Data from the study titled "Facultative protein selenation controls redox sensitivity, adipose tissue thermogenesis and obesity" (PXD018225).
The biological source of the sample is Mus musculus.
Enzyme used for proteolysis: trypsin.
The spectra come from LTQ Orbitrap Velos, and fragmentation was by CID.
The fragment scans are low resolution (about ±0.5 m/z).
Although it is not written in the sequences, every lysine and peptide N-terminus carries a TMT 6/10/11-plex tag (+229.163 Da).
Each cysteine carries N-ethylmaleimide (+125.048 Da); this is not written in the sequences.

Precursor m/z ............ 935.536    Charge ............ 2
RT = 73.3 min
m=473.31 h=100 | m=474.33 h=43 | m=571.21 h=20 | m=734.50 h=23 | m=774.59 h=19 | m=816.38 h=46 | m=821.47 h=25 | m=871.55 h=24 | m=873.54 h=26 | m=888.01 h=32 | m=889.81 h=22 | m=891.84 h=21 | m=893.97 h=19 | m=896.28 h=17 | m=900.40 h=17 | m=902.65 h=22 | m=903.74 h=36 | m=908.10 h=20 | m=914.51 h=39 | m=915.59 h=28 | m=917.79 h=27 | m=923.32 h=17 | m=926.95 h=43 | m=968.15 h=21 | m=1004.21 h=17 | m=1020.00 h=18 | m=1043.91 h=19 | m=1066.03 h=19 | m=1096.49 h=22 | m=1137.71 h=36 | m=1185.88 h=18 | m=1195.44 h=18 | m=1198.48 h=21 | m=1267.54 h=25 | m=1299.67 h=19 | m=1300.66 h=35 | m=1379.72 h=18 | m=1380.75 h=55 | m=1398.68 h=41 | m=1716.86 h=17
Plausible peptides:
1. PMLYSFQTSLPK 99%
Elemental formula: C82[13C]8H142N16[15N]2O22S; Share of listed intensity explained: 39%; Backbone bonds with an ion: 6 of 11; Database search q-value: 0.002; From protein: Carnitine O-palmitoyltransferase 1, muscle isoform (Cpt1b, Q924X2); Position in protein: 164-175; Organism: Mus musculus
Peak identities:
m/z 473.31: y2
m/z 1380.75: b10-NH3
m/z 926.95: p-H2O++
m/z 474.33: y2 13C
m/z 1267.54: b9-NH3
m/z 821.47: b5
m/z 734.50: b4
m/z 902.65: y6
m/z 1096.49: b7
m/z 571.21: b3
m/z 774.59: y5
m/z 1299.67: y9
m/z 1379.72: b10-H2O